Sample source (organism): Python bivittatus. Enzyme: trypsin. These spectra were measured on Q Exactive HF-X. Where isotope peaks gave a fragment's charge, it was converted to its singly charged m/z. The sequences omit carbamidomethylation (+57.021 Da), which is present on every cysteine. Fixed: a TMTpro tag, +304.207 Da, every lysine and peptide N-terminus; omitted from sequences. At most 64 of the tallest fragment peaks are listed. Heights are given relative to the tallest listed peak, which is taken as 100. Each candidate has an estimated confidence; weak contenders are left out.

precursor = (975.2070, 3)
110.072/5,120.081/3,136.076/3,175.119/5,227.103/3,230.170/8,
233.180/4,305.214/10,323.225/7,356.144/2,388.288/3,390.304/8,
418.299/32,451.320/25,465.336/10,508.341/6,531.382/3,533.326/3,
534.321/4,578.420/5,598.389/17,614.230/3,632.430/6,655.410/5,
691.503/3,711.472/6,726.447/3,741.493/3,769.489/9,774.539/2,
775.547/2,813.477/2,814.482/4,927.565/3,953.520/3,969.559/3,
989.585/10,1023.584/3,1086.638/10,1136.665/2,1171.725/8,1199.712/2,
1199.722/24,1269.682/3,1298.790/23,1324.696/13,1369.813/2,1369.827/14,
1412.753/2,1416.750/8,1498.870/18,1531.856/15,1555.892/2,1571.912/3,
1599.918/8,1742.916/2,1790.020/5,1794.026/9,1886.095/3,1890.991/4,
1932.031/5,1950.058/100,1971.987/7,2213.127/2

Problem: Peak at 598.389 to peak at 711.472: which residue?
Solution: The gap comes to 113.083. The residue that fits is leucine or isoleucine (L/I), residue mass 113.084.

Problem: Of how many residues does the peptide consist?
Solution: The peptide is 20 residues long.

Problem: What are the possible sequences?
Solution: RPAFVNPLVAETPEEEEIFK, 99%

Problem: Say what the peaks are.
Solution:
  451.320 y1
  598.389 y2
  711.472 y3
  969.559 y5
  1324.696 y8
  989.585 b6
  1086.638 b7
  1199.722 b8
  1298.790 b9
  1369.827 b10
  1498.870 b11
  1599.918 b12
  2213.127 b17
  1171.725 a8
  1571.912 a12
  356.144 int(PEE)
  614.230 int(PEEEE)
  120.081 Imm-F
  305.214 tag ion

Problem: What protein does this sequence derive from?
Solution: Acyl-coenzyme A thioesterase 9, mitochondrial isoform X1 (ACOT9, A0A9F2R537), residues 217 to 236.

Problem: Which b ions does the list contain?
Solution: b6, b7, b8, b9, b10, b11, b12 and b17.